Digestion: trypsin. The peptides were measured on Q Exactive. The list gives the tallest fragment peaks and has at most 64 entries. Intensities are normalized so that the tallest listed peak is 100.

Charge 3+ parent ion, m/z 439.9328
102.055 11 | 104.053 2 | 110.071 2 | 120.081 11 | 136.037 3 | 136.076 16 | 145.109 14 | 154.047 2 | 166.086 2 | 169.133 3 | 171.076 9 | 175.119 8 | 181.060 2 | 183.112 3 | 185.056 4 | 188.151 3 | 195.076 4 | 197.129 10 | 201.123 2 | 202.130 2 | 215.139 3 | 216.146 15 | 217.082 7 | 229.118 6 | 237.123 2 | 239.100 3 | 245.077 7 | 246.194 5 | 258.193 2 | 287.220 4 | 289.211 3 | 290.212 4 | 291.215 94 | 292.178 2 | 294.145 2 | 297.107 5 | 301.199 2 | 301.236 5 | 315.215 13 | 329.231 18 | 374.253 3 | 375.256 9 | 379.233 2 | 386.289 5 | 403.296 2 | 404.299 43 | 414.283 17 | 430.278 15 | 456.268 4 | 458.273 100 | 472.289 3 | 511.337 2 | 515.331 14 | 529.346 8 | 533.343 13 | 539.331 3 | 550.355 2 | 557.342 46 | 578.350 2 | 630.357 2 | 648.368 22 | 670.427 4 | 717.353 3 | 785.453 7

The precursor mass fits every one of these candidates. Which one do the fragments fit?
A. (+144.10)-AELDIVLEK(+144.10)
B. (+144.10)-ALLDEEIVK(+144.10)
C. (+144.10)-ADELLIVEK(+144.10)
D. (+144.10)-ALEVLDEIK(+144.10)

D, namely (+144.10)-ALEVLDEIK(+144.10).

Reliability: very strong
Assignments:
- 102.055: imm. E
- 145.109: intact tag
- 188.151: a1
- 201.123: internal-EV-CO
- 216.146: b1
- 217.082: internal-DE-CO
- 229.118: internal-EV
- 245.077: internal-DE
- 291.215: y1
- 301.236: a2
- 329.231: b2
- 386.289: y2-H2O
- 404.299: y2
- 430.278: a3
- 458.273: b3
- 515.331: y3-H2O
- 529.346: a4
- 533.343: y3
- 539.331: b4-H2O
- 557.342: b4
- 630.357: y4-H2O
- 648.368: y4
- 670.427: b5
- 785.453: b6